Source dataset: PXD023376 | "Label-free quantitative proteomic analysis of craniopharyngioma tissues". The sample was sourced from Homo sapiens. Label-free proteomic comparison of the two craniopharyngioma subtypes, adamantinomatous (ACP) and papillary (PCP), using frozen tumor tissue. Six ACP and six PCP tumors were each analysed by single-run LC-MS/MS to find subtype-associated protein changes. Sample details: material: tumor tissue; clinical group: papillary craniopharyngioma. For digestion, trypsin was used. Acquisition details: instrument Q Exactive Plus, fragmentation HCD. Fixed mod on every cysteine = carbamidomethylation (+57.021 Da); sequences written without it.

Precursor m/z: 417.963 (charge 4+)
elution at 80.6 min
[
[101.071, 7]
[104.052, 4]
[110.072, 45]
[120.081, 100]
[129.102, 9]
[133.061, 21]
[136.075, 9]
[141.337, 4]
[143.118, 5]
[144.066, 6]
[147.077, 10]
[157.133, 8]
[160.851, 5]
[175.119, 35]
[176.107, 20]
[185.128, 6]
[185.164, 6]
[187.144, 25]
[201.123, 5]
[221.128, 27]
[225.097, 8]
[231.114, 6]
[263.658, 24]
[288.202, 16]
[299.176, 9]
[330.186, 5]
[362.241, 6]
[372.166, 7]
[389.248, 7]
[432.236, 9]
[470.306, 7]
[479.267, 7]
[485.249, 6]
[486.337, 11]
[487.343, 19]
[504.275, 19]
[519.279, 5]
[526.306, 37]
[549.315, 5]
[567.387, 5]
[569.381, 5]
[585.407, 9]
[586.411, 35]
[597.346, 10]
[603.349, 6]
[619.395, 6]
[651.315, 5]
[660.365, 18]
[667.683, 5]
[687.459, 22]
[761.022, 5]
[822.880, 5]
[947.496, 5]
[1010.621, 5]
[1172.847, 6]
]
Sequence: DQMSHLFNVAHTLR
Confidence: high
Modified residues: none
Formula: C72H113N23O21S
Intensity explained: 48%
Protein: Multifunctional protein CAD (CAD, P27708)
Residues: 1935-1948
Measured neutral mass: 1667.823 Da
Annotated peaks: 175.119 y1, 288.202 y2, 389.248 y3, 526.306 y4, 263.658 y4 2+, 176.107 y4 3+, 597.346 y5, 299.176 y5 2+, 479.267 y8 2+, 432.236 y11 3+, 225.097 internal SH, 485.249 internal SHLF, 101.071 Q immonium, 104.052 M immonium, 110.072 H immonium, 120.081 F immonium